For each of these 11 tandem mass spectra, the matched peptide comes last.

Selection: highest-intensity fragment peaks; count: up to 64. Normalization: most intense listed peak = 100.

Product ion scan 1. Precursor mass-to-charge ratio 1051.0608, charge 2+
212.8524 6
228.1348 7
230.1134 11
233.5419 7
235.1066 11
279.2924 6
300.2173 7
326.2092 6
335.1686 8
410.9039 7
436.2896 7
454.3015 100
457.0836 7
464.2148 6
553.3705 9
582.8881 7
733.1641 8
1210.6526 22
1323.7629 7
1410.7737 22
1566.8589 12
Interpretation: YATQAGVSISVDDLQVPPIK
How sure: high
Calculated mass: 2100.1103 Da
Neutral mass: 2100.107 Da
Stretches of unproven order: Y1-A2, T3-Q4, G6-V7, S10-Q15, P17-K20
Matched peaks: 454.3015 (y4), 1210.6526 (y11), 1410.7737 (y13), 1566.8589 (y15), 230.1134 (int(TQ)), 235.1066 (b2), 553.3705 (y5), 436.2896 (y4-H2O), 228.1348 (int(QV)), 1323.7629 (y12), 464.2148 (b4)

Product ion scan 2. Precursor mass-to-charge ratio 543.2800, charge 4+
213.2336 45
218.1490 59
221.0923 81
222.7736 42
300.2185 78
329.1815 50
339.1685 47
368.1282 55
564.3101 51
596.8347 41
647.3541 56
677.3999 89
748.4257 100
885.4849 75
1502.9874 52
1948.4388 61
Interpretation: ALGYM(ox)YDKDLVHALFAQAK
How sure: high
Calculated mass: 2169.0929 Da
Neutral mass: 2169.091 Da
Stretches of unproven order: A1-V11, F15-Q17, A18-K19
Matched peaks: 748.4257 (y7), 677.3999 (y6), 221.0923 (int(GY)), 885.4849 (y8), 218.1490 (y2), 564.3101 (y5), 329.1815 (y3-NH3)

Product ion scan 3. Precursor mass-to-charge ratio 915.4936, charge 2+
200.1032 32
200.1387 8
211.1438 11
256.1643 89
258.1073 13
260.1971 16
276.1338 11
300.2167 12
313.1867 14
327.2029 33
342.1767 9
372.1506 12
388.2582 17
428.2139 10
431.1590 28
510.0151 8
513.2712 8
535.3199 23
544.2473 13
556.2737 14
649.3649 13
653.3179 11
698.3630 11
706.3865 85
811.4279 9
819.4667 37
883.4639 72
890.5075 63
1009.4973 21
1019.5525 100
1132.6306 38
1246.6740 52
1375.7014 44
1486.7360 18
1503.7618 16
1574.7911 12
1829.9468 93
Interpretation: AAIAQENIEALGNFQLK
How sure: very high
Calculated mass: 1828.9683 Da
Neutral mass: 1828.973 Da
Stretches of unproven order: A1-I3, L16-K17
Matched peaks: 1019.5525 (y9), 256.1643 (b3), 706.3865 (y6), 890.5075 (y8), 1246.6740 (y11), 1375.7014 (y12), 1132.6306 (y10), 819.4667 (y7), 327.2029 (b4), 200.1032 (int(AQ)), 535.3199 (y4), 1486.7360 (y13-NH3), 388.2582 (y3), 260.1971 (y2), 1503.7618 (y13), 313.1867 (int(IAQ)), 649.3649 (y5), 258.1073 (int(QE)), 372.1506 (int(QEN)), 1574.7911 (y14), 276.1338 (int(FQ)), 428.2139 (int(NIEA)), 811.4279 (b8)

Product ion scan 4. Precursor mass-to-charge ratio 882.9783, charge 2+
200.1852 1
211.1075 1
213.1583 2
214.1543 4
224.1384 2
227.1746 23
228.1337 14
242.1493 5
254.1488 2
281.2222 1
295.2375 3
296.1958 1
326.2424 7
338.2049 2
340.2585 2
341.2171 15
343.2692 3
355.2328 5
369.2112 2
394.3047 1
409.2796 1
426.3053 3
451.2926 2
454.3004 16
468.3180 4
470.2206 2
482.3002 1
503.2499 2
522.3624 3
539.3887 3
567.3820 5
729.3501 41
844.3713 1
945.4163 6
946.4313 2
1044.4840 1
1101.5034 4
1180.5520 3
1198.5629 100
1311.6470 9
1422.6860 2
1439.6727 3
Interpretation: ILNLLSTM(ox)TVGQM(ox)LAK
How sure: high
Calculated mass: 1763.9525 Da
Neutral mass: 1763.942 Da
Stretches of unproven order: S6-K16
Matched peaks: 1198.5629 (y11), 227.1746 (b2), 454.3004 (b4), 341.2171 (b3), 228.1337 (int(LN)), 1311.6470 (y12), 567.3820 (b5), 426.3053 (a4), 1180.5520 (y11-H2O), 539.3887 (a5)

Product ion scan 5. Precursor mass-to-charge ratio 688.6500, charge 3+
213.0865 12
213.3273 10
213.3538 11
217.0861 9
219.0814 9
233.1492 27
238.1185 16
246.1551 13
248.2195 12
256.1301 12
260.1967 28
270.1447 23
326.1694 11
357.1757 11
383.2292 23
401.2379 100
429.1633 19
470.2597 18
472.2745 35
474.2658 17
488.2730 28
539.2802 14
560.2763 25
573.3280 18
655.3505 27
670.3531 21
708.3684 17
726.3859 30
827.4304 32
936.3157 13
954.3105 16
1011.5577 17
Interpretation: M(ox)AM(ox)NDEETVALTAGGHTVGK
How sure: high
Calculated mass: 2062.9300 Da
Neutral mass: 2062.928 Da
Stretches of unproven order: M1-A2, M3-T8, A10-L11, G14-K20
Matched peaks: 827.4304 (y9), 726.3859 (y8), 655.3505 (y7), 1011.5577 (y11), 708.3684 (y8-H2O), 954.3105 (b8), 936.3157 (b8-H2O), 219.0814 (b2)

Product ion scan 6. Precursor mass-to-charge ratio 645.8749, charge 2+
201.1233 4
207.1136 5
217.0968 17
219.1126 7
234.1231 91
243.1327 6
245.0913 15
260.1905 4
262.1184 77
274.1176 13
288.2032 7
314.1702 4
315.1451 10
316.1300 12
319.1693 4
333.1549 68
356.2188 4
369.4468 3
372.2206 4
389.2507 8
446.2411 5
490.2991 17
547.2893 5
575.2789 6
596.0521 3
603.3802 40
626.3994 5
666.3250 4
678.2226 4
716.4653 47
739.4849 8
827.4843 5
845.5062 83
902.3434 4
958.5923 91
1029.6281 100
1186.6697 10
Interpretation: NFALEILTTLR
How sure: very high
Calculated mass: 1289.7343 Da
Neutral mass: 1289.735 Da
Stretches of unproven order: N1-F2, L10-R11
Matched peaks: 1029.6281 (y9), 958.5923 (y8), 234.1231 (a2), 845.5062 (y7), 262.1184 (b2), 333.1549 (b3), 716.4653 (y6), 603.3802 (y5), 490.2991 (y4), 245.0913 (b2-NH3), 316.1300 (b3-NH3), 315.1451 (b3-H2O), 389.2507 (y3), 288.2032 (y2), 219.1126 (int(FA)), 243.1327 (int(LE)), 575.2789 (b5), 446.2411 (b4), 547.2893 (a5), 372.2206 (y3-NH3), 314.1702 (int(ALE)), 356.2188 (int(LEI))

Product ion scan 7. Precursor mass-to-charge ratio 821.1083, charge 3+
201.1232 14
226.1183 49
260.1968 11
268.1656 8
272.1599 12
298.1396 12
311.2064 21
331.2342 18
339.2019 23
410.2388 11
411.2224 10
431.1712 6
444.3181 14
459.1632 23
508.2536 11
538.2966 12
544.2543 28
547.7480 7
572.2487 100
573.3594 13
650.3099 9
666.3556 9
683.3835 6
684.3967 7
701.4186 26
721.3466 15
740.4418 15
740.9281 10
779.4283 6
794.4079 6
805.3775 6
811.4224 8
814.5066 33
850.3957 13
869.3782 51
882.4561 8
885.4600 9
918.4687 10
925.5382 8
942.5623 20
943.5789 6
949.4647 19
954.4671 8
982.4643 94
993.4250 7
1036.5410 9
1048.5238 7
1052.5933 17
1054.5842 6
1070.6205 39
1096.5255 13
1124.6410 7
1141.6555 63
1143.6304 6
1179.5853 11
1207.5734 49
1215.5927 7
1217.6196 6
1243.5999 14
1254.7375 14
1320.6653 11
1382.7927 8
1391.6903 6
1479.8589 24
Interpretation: SSM(ox)HIPAEIPGAIAQQIQELAIK
How sure: very high
Calculated mass: 2460.3046 Da
Neutral mass: 2460.303 Da
Stretches of unproven order: S1-H4, P6-E8, G11-A12, I22-K23
Matched peaks: 572.2487 (b5), 982.4643 (b9), 1141.6555 (y10), 869.3782 (b8), 226.1183 (int(PGA)), 1207.5734 (b12), 1070.6205 (y9), 814.5066 (y7), 544.2543 (a5), 701.4186 (y6), 1479.8589 (y14), 459.1632 (b4), 339.2019 (int(IPGA)), 942.5623 (y8), 331.2342 (y3), 1254.7375 (y11), 444.3181 (y4), 573.3594 (y5), 538.2966 (int(PGAIAQ)), 298.1396 (int(PAE)), 1320.6653 (b13), 508.2536 (b5-CH4SO), 260.1968 (y2), 410.2388 (int(PGAIA)), 1179.5853 (a12), 411.2224 (int(IPAE)), 918.4687 (b9-CH4SO), 954.4671 (a9), 268.1656 (int(IPG)), 925.5382 (y8-NH3), 1382.7927 (y13), 1124.6410 (y10-NH3), 684.3967 (y6-NH3), 805.3775 (b8-CH4SO), 683.3835 (y13-NH3++), 431.1712 (a4), 1391.6903 (b14)

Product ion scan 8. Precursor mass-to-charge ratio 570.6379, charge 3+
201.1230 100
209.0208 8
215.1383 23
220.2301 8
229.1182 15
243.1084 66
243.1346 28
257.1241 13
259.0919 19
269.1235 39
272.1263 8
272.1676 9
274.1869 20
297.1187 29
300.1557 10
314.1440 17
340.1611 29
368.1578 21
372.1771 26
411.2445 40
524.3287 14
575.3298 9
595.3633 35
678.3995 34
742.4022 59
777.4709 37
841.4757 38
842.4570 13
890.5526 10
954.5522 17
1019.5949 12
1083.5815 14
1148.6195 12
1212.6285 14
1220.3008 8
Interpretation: AGNAALEELVM(ox)ALHVR
How sure: very high
Calculated mass: 1708.8930 Da
Neutral mass: 1708.892 Da
Stretches of unproven order: A1-N3, A5-L6, V15-R16
Matched peaks: 243.1084 (b3), 742.4022 (y6), 411.2445 (y3), 841.4757 (y7), 777.4709 (y7-CH4SO), 595.3633 (y5), 678.3995 (y6-CH4SO), 297.1187 (b4-NH3), 243.1346 (int(LE)), 372.1771 (int(LEE)), 215.1383 (int(LE-CO)), 368.1578 (b5-NH3), 274.1869 (y2), 259.0919 (int(EE)), 954.5522 (y8), 314.1440 (b4), 524.3287 (y4), 1212.6285 (y10), 1083.5815 (y9), 257.1241 (int(NAA)), 1019.5949 (y9-CH4SO), 890.5526 (y8-CH4SO)

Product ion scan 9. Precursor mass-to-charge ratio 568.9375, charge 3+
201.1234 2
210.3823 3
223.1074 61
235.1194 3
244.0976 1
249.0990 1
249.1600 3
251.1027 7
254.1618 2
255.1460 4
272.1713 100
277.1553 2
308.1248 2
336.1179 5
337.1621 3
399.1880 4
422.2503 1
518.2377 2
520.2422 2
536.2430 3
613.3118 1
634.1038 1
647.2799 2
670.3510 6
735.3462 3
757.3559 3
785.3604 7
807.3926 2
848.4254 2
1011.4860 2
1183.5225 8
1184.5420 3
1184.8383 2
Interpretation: SYGDYLAQHPSVDPR
How sure: high
Calculated mass: 1703.7903 Da
Neutral mass: 1703.791 Da
Stretches of unproven order: S1-Y2, D4-H9, P10-D13, P14-R15
Matched peaks: 272.1713 (y2), 223.1074 (a2), 251.1027 (b2), 670.3510 (y6), 336.1179 (int(YGD)), 399.1880 (int(PSVD)), 255.1460 (y2-NH3), 235.1194 (int(HP)), 249.1600 (int(YL-CO)), 337.1621 (int(AQH)), 308.1248 (b3), 254.1618 (y2-H2O), 277.1553 (int(YL))

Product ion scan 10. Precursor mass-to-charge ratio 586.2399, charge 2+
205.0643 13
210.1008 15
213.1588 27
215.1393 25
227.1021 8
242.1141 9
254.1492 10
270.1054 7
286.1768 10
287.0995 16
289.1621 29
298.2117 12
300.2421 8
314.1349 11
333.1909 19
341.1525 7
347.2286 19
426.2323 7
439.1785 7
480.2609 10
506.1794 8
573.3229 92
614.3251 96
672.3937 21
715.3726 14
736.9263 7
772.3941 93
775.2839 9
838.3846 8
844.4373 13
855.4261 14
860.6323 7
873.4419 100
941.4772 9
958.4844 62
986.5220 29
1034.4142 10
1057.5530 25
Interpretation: M(ox)GEEDNFWK
How sure: high
Calculated mass: 1170.4652 Da
Neutral mass: 1170.465 Da
Stretches of unproven order: M1-G2, E4-N6, W8-K9
Matched peaks: 333.1909 (y2), 205.0643 (b2), 480.2609 (y3), 775.2839 (b7-CH4SO), 838.3846 (y6)

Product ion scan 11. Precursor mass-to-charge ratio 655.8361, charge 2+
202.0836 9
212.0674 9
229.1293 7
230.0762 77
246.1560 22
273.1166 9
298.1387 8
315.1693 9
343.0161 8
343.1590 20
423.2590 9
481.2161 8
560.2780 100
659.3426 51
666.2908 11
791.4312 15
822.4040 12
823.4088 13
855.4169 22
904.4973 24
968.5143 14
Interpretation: DNILAM(ox)VDYLK
How sure: high
Calculated mass: 1309.6588 Da
Neutral mass: 1309.658 Da
Stretches of unproven order: D1-N2, A5-D8, Y9-K11
Matched peaks: 230.0762 (b2), 855.4169 (y7), 343.1590 (b3), 791.4312 (y7-CH4SO), 968.5143 (y8), 212.0674 (b2-H2O), 315.1693 (a3), 202.0836 (a2), 423.2590 (y3)

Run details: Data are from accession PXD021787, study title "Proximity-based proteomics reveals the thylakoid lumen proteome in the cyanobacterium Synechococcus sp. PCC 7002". Species in the dataset: Synechococcus sp. and Picosynechococcus sp. PCC 7002. Protein digestion was performed with trypsin. Instrument used: Q Exactive HF-X. Fragment peaks have been charge-reduced to 1+ wherever their charge could be determined.